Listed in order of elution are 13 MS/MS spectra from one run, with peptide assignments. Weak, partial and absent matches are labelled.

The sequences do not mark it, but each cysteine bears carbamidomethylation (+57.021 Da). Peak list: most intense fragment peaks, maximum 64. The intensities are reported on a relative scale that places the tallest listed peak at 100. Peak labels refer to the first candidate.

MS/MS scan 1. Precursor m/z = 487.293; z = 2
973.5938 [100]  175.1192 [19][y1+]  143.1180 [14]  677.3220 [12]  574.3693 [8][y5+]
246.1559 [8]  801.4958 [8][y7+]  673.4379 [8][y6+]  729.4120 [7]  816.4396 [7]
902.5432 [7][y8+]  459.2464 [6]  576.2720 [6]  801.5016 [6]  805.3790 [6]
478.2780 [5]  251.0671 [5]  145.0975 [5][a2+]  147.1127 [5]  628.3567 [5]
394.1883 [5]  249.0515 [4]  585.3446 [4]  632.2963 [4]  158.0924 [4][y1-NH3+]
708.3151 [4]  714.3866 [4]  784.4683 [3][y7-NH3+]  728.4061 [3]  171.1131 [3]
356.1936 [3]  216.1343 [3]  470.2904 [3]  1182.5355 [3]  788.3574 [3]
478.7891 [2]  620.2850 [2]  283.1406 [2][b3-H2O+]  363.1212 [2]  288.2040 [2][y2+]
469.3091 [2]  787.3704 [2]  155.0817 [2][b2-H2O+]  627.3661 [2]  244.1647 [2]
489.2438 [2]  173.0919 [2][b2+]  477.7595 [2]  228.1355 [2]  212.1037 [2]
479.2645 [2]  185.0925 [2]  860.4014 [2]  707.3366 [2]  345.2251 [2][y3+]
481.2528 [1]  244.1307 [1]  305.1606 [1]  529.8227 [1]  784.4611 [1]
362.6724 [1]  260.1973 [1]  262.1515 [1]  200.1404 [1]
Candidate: ATQVSK(me)GIR
Chance of being right: 90%
Not ruled out: none in contention
Calculated monoisotopic mass: 972.5716 Da
Matched intensity: 20%
Cleavages seen: 7 of 8

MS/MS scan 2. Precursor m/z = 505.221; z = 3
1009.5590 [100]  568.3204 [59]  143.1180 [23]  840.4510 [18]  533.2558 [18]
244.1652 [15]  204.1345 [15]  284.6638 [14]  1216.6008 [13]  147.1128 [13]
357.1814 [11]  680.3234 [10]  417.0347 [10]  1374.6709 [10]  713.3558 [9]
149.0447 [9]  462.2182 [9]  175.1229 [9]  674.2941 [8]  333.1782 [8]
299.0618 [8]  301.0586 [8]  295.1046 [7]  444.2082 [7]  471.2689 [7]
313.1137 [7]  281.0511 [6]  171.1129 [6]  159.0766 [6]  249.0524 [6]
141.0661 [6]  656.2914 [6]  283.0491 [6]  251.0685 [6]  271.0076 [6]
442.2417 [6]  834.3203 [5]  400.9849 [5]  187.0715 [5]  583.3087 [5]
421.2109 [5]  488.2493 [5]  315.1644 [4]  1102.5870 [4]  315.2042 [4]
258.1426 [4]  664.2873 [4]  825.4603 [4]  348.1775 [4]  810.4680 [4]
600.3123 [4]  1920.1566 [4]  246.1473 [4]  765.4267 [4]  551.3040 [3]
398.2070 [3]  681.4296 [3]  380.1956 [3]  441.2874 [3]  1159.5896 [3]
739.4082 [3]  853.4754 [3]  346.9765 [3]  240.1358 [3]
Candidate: unknown

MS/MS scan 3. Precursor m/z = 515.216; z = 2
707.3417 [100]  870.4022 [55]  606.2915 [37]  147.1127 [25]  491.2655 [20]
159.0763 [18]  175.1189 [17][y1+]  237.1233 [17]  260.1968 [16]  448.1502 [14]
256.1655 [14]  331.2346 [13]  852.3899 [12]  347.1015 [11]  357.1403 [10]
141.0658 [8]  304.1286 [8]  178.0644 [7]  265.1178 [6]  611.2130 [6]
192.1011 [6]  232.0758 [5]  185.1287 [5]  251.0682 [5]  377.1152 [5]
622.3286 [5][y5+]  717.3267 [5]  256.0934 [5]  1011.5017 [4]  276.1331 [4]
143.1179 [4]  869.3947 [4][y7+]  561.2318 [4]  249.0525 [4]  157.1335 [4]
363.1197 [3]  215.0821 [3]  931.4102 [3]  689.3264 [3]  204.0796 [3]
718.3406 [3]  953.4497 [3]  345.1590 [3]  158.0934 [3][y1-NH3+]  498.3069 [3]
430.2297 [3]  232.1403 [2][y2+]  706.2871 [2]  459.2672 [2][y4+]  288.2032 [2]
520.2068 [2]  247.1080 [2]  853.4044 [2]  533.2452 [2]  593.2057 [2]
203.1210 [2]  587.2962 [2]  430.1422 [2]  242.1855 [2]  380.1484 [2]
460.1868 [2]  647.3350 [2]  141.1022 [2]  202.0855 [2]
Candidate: CCSYNIGR
Chance of being right: 70%
Not ruled out: none in contention

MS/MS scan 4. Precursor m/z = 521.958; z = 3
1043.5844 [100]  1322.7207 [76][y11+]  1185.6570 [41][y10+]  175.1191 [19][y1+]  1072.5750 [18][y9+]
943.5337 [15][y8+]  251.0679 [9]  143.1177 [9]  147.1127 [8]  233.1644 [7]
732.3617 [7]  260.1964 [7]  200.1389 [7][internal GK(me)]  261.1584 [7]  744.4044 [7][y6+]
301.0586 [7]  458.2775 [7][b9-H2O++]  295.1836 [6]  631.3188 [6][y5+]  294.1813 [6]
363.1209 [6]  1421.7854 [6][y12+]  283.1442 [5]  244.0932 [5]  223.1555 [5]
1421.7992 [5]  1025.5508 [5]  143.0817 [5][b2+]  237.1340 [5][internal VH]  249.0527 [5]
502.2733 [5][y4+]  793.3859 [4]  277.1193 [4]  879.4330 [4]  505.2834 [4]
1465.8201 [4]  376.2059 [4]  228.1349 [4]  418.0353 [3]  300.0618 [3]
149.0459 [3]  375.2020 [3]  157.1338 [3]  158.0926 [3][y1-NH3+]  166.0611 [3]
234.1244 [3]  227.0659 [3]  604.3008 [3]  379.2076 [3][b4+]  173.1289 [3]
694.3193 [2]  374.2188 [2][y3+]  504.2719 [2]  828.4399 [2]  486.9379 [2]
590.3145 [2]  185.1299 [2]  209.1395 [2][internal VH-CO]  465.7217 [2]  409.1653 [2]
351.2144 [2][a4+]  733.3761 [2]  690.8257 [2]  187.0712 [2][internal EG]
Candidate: AAVHLEGK(me)IEQAQR
Chance of being right: 90%
Not ruled out: none in contention
Calculated monoisotopic mass: 1562.8529 Da
Matched intensity: 44%
Cleavages seen: 10 of 13
Protein match: Vinculin (VCL, P18206)

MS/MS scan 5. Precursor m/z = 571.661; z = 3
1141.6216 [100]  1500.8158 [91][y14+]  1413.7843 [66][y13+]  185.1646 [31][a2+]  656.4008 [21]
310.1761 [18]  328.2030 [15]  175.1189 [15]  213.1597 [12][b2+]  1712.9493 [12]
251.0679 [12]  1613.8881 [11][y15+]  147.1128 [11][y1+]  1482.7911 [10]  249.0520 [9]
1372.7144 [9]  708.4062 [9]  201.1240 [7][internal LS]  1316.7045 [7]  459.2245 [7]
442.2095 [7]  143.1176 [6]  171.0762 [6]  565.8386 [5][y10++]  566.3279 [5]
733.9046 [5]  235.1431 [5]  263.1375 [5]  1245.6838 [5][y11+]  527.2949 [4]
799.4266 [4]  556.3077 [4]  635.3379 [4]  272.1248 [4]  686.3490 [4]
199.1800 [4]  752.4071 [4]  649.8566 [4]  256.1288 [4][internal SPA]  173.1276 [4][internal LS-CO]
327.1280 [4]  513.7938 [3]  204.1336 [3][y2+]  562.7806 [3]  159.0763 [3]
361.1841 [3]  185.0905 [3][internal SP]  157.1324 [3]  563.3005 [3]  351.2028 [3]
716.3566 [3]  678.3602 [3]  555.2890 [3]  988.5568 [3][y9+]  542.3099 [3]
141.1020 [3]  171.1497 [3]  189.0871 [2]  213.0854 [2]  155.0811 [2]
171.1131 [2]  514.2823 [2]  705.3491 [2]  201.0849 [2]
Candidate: VLSPADK(me)TNVK(me)AAWGK
Chance of being right: 90%
Not ruled out: none in contention
Calculated monoisotopic mass: 1711.9621 Da
Matched intensity: 41%
Cleavages seen: 8 of 15
Protein match: Hemoglobin subunit alpha (HBA1, P69905)

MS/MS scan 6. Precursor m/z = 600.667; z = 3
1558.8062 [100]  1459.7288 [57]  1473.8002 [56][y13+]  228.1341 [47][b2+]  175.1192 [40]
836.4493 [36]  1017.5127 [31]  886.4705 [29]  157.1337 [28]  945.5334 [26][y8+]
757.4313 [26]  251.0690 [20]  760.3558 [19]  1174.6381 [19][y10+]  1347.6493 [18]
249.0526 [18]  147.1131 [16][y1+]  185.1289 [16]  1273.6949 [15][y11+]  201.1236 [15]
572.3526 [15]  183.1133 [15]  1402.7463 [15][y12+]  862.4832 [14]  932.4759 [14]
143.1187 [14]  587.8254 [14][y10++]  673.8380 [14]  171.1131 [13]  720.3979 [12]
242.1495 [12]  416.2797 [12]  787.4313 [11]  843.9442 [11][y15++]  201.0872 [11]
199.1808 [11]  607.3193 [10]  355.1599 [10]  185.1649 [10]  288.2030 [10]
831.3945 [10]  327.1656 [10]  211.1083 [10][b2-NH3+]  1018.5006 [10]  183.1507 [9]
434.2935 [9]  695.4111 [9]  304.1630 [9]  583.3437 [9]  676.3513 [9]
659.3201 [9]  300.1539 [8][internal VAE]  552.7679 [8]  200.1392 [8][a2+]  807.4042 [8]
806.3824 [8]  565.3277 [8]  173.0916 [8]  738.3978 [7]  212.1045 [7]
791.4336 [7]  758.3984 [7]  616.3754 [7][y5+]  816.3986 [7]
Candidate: LNVAEVTQSEIAQK(me)QK
Chance of being right: 80%
Not ruled out: LNVAEVTQSEIAQKQK(me) (confidence 5%)
The fragments leave the site open.
Protein match: Alpha-parvin (PARVA, Q9NVD7)

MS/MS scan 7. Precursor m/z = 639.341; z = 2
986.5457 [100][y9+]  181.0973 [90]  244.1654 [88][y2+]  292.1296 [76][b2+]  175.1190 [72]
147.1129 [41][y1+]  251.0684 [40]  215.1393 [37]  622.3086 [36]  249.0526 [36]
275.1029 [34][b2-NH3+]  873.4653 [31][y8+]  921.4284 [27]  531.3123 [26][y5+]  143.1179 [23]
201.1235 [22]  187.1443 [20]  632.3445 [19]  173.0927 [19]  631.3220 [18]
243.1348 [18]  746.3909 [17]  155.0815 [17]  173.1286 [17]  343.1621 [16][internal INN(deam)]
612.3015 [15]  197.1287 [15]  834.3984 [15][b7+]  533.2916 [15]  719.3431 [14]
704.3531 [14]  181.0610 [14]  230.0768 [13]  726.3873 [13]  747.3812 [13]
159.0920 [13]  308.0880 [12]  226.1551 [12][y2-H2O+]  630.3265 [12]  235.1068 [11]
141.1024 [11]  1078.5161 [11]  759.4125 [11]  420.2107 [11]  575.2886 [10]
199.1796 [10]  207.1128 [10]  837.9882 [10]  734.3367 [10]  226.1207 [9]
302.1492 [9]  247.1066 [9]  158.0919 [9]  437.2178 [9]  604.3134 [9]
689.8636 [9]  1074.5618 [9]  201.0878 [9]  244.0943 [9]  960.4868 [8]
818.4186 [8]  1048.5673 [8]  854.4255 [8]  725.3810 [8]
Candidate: YQINN(deam)ISTVPK
Chance of being right: 80%
Not ruled out: YQIN(deam)NISTVPK (confidence 20%)
The fragments leave the site open.
Protein match: Tight junction protein 1 (TJP1, Q07157)

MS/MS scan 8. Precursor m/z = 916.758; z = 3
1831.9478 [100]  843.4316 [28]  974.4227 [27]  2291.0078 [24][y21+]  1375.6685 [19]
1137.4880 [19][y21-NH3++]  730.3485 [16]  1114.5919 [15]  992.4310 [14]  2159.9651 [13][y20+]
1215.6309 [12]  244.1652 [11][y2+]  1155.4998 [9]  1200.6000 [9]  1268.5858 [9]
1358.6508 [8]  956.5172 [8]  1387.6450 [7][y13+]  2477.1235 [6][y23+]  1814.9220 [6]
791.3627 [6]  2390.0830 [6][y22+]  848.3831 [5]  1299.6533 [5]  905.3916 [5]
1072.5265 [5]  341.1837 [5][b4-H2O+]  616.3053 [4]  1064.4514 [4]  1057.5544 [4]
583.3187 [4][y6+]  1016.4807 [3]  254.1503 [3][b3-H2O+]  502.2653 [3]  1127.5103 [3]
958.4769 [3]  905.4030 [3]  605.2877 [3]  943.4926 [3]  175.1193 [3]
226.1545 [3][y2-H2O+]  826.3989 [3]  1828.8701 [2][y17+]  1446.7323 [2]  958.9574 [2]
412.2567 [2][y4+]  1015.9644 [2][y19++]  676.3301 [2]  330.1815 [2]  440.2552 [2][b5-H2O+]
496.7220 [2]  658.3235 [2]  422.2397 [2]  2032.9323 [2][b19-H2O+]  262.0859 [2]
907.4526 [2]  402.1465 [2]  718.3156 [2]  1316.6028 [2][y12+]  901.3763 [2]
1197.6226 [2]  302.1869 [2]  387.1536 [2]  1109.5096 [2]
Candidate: GTLSVMEDSAQEIATCNSRN(deam)GNPAPK
Chance of being right: 80%
Not ruled out: GTLSVMEDSAQEIATCN(deam)SRNGNPAPK (confidence 5%)
The fragments leave the site open.
Protein match: Basal cell adhesion molecule (BCAM, P50895)

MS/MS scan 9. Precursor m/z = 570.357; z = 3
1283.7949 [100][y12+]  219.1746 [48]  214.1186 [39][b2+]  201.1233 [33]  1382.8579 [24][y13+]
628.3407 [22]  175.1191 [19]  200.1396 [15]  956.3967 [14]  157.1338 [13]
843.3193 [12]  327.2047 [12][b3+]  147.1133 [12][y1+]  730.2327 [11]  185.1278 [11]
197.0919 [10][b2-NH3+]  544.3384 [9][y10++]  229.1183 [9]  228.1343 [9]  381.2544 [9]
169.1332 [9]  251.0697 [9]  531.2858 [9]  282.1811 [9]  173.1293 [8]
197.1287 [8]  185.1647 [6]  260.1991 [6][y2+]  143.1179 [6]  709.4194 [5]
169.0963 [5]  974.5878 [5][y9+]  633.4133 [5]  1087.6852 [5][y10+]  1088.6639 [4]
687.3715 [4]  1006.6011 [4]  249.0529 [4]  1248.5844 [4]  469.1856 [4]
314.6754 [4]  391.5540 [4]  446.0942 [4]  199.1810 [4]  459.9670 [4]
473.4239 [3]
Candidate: VNIVPVIAK(me)ADTLTLK
Chance of being right: 30%
Not ruled out: none in contention

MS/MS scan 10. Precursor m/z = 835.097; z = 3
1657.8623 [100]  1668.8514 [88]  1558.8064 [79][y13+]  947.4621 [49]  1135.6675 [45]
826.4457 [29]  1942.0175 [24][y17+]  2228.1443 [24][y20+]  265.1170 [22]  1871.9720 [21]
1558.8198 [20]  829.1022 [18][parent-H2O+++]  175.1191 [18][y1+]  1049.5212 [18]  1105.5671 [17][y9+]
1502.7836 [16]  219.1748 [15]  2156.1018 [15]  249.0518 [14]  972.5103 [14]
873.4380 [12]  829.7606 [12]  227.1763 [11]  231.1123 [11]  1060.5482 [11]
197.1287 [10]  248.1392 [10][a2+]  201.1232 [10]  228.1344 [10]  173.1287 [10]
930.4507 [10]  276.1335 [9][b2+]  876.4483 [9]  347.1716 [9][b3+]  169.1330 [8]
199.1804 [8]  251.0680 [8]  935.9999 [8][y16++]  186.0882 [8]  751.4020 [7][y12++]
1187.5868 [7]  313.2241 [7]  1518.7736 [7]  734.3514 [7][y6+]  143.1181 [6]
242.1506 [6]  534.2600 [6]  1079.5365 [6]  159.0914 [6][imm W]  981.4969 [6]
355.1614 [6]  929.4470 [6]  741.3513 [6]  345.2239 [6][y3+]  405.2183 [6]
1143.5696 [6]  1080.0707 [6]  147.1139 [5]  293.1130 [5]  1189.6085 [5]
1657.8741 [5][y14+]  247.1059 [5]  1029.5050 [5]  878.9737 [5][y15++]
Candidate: QFASQANVVGPWIQTK(me)MEEIGR
Chance of being right: 90%
Not ruled out: none in contention
Calculated monoisotopic mass: 2502.2689 Da
Matched intensity: 26%
Cleavages seen: 12 of 21
Protein match: Alpha-actinin-4 (ACTN4, O43707)

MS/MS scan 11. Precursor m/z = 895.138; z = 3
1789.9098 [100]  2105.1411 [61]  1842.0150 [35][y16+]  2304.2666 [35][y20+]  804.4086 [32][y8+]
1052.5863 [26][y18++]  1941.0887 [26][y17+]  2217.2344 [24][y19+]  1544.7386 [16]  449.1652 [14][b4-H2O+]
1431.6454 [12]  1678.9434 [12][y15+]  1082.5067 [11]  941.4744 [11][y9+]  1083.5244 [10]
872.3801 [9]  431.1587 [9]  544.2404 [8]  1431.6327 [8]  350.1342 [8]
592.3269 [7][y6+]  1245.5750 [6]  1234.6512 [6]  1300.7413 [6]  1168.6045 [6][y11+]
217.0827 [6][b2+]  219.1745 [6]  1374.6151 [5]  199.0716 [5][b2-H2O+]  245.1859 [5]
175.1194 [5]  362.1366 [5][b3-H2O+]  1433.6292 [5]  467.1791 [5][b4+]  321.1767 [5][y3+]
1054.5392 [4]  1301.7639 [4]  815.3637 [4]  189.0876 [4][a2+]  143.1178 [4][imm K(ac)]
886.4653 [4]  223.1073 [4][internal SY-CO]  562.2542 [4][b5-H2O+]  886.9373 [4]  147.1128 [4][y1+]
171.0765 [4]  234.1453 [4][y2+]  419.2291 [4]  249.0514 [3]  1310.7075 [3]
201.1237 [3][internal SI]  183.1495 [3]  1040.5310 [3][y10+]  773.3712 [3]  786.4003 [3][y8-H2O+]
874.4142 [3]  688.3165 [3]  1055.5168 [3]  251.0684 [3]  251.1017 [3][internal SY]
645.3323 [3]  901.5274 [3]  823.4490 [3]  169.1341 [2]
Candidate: ESYSIYVYK(ac)VLKQVHPDTGISSK
Chance of being right: 50%
Not ruled out: ESYSIYVYKVLK(ac)QVHPDTGISSK (confidence 35%)
The fragments leave the site open.

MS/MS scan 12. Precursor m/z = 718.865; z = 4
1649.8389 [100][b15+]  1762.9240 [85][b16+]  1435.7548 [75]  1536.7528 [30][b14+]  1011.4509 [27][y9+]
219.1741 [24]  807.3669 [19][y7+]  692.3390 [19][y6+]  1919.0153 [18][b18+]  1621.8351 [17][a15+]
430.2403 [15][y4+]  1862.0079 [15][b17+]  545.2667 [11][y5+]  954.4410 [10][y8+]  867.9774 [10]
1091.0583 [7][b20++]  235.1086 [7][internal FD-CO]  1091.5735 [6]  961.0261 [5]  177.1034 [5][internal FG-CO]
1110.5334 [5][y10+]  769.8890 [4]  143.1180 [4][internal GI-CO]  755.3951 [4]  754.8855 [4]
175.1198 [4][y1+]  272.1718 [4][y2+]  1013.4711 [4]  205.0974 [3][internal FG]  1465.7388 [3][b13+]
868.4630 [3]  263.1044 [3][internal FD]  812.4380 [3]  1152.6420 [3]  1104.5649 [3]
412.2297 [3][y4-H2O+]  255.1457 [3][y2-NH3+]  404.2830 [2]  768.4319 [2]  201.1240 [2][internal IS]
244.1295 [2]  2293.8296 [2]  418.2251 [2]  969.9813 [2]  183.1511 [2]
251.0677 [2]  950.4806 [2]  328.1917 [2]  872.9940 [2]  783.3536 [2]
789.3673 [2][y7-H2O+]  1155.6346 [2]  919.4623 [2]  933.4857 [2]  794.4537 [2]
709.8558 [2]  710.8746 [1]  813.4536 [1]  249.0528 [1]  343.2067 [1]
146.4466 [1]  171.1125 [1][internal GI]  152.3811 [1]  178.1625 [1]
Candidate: YTQSN(deam)GRRPFGISALIVGFDFDGTPR
Chance of being right: 20%
Not ruled out: YTQSNGRR(cit)PFGISALIVGFDFDGTPR (confidence 10%); YTQSNGR(cit)RPFGISALIVGFDFDGTPR (confidence 10%)
The fragments leave the site open.

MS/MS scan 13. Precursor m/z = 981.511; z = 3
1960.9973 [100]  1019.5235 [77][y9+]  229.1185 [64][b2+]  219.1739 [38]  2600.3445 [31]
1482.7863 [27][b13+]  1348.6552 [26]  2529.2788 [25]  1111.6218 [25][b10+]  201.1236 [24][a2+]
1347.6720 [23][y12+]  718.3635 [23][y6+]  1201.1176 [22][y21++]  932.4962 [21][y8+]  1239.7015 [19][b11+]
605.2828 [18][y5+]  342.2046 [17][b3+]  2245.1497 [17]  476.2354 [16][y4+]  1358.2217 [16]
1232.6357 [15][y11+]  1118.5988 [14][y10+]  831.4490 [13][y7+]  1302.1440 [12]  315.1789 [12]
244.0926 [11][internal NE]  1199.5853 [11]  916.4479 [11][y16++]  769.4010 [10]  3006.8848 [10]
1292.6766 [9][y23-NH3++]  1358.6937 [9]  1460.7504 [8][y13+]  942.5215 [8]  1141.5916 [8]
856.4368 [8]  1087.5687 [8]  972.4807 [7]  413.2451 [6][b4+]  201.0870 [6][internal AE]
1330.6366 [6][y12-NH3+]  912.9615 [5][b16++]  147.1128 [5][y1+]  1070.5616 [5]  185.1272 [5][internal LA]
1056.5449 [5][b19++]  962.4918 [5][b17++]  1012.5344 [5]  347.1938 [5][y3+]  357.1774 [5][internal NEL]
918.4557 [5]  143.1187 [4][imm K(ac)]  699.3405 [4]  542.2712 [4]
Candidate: VELAEK(ac)ASKLQNELDNVSTLLEEAEK
Chance of being right: 55%
Not ruled out: VELAEKASK(ac)LQNELDNVSTLLEEAEK (confidence 35%)
The fragments leave the site open.
Protein match: Myosin-10 (MYH10, P35580)

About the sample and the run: The analysed material came from Homo sapiens. Sample details: material: laser-microdissected glomeruli (FFPE kidney biopsy); clinical group: C3 glomerulonephritis. The proteins underwent trypsin digestion.